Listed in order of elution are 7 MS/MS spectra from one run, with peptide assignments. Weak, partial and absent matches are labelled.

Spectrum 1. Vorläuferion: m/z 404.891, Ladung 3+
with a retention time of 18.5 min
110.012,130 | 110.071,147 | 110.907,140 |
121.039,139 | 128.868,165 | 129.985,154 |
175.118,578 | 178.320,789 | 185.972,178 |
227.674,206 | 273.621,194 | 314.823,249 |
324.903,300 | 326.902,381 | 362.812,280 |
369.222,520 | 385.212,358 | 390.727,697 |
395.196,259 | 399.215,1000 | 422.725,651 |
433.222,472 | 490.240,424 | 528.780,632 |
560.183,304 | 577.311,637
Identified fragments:
ion	m/z
y1+	175.118
y3+	369.222
y7++	390.727
y9++	528.780
b3+	433.222
b4+	490.240
b7++	422.725
precursor-NH3+++	399.215
Peptide: RFEGPTRPPR
Probability: 0.80

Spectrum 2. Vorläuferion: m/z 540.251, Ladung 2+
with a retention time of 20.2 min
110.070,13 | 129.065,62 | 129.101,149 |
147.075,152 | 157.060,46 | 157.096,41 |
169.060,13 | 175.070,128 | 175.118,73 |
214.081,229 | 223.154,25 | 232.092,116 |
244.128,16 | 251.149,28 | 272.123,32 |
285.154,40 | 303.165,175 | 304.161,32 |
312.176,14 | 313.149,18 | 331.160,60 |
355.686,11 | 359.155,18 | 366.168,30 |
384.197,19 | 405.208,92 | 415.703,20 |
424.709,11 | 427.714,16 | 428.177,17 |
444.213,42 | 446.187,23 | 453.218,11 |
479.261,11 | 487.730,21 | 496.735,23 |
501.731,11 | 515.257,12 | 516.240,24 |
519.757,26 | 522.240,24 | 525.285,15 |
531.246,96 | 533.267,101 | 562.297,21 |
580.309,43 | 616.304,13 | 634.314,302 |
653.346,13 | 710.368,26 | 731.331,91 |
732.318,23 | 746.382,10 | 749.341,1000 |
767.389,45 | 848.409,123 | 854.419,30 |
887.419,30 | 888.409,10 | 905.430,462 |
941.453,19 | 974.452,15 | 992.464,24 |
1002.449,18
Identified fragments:
ion	m/z
y1+	175.118
y3+	405.208
y5+	533.267
y8+	848.409
y8++	424.709
y9+	905.430
y9++	453.218
y10+	992.464
y10++	496.735
b2+	175.070
b3+	232.092
y5-H2O+	515.257
y5-NH3+	516.240
y8-H2O++	415.703
y9-H2O+	887.419
y9-NH3+	888.409
y9-H2O++	444.213
y10-H2O+	974.452
y10-H2O++	487.730
b2-H2O+	157.060
b3-H2O+	214.081
a2+	147.075
precursor-H2O++	531.246
int(GA)	129.065
int(GAET)	359.155
Peptide: SSGSDLGAETR
Probability: 0.90
Cleavages seen: 6 of 10
Probably co-isolated: HIVETPSSGGGANVHR (3+), giving b2+ 251.149, y2+ 312.176, b4+ 479.261, y4+ 525.285, b5+ 580.309, y6+ 653.346, y7+ 710.368, y8+ 767.389, y9+ 854.419, y10+ 941.453

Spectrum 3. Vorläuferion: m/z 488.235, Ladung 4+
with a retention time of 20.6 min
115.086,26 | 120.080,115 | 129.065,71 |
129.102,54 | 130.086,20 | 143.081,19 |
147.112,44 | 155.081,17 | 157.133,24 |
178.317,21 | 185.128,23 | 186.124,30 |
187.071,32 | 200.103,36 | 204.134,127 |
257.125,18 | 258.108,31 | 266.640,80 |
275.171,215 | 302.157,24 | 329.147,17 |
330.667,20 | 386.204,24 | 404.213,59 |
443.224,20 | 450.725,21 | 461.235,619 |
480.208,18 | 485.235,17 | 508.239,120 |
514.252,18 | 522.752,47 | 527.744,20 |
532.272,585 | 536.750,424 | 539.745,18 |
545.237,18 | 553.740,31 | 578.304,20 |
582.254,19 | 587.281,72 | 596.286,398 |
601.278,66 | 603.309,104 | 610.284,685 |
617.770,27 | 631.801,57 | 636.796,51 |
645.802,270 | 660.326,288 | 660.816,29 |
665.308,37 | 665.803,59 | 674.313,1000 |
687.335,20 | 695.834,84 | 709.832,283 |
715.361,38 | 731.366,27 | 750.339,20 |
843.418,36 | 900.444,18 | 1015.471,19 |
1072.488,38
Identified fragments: -
Peptide: not identified

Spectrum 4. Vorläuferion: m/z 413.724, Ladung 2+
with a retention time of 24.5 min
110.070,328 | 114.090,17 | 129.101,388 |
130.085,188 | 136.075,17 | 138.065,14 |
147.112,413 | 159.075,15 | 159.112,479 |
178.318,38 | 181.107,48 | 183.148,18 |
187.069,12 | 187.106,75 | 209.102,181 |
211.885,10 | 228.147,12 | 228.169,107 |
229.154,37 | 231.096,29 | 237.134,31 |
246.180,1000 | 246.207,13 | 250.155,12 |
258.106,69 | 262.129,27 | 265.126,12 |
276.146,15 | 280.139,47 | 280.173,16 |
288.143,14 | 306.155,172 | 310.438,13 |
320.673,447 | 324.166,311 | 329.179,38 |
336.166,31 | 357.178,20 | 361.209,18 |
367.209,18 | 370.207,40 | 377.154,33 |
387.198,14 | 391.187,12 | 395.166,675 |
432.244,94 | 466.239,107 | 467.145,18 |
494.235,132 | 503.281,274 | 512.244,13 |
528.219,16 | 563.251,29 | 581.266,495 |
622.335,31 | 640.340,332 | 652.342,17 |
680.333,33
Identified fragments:
ion	m/z
y1+	147.112
y2+	246.180
b2+	187.069
b3+	258.106
b4+	395.166
b6+	581.266
b7+	680.333
y1-H2O+	129.101
y1-NH3+	130.085
y2-H2O+	228.169
y2-NH3+	229.154
b4-H2O+	377.154
b6-H2O+	563.251
a2+	159.075
a7+	652.342
int(SV-CO)	159.112
int(AH-CO)	181.107
int(SV)	187.106
int(AH)	209.102
int(AAH)	280.139
int(HSV-H2O)	306.155
int(HSV)	324.166
immonium H	110.070
Peptide: DAAHSVVK
Probability: 0.45

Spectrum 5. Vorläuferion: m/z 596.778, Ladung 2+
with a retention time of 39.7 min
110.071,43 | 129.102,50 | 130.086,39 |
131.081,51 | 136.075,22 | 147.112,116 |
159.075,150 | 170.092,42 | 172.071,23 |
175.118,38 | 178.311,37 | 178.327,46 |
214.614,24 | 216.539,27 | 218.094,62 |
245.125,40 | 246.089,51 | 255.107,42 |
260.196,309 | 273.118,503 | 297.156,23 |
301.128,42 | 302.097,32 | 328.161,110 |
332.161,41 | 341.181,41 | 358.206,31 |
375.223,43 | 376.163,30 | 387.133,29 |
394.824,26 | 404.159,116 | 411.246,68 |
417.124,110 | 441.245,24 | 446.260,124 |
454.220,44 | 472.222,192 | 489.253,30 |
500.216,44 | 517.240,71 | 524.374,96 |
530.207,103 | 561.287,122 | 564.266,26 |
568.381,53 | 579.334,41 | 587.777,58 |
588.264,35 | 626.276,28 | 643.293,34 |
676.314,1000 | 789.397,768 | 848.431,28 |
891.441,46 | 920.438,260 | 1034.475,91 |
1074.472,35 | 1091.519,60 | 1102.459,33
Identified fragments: -
Peptide: unknown

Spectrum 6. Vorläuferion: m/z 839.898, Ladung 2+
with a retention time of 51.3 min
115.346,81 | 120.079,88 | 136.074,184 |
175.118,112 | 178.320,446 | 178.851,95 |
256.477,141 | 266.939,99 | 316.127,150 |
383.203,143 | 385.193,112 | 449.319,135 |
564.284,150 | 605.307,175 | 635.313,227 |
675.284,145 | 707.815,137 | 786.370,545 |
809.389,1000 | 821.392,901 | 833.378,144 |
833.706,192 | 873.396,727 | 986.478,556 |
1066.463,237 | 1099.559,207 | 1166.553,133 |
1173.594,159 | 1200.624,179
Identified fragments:
ion	m/z
y1+	175.118
y7+	786.370
y8+	873.396
y9+	986.478
y10+	1099.559
y11+	1200.624
b6-H2O+	675.284
immonium Y	136.074
Peptide: GEYETLLSPGQEAER
Probability: 0.90
Cleavages seen: 6 of 14; Organism: Rhodotorula toruloides

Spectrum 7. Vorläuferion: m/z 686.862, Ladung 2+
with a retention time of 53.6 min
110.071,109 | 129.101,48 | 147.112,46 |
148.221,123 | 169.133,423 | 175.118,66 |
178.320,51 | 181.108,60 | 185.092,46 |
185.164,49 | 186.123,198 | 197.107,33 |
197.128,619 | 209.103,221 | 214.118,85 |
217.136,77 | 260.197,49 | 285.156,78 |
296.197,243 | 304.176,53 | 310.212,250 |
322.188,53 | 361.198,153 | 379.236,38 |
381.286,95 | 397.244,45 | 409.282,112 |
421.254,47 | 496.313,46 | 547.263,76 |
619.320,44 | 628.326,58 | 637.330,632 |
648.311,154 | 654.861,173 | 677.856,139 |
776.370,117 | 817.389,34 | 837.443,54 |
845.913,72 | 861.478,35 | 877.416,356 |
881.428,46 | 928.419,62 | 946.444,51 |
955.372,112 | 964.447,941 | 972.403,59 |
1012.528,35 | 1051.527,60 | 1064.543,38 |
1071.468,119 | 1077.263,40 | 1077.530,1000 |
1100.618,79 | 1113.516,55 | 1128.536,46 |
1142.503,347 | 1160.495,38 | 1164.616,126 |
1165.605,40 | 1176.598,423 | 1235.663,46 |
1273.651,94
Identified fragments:
ion	m/z
y1+	175.118
y2+	361.198
y4+	547.263
y5+	648.311
y6+	776.370
y7+	877.416
y8+	964.447
y9+	1077.530
y10+	1176.598
y11+	1273.651
y11++	637.330
b2+	197.128
b3+	296.197
b4+	409.282
b5+	496.313
b10+	1012.528
y8-H2O+	946.444
y11-H2O++	628.326
a2+	169.133
a4+	381.286
precursor-H2O++	677.856
int(PVL)	310.212
int(PVLS)	397.244
Peptide: VPVLSTQTGEWR
Probability: 0.99
Cleavages seen: 10 of 11

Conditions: Organisms in this study: Yarrowia lipolytica and Rhodotorula toruloides. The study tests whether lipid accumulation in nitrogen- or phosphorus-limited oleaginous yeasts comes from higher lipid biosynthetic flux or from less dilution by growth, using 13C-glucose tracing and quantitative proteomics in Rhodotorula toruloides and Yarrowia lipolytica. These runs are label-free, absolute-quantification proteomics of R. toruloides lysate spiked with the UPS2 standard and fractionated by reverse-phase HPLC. Sample details: strain: IFO0880; material: cells; method: label-free data-dependent acquisition, Orbitrap Fusion Lumos. The proteins were cleaved with trypsin. Ion dissociation was performed by HCD.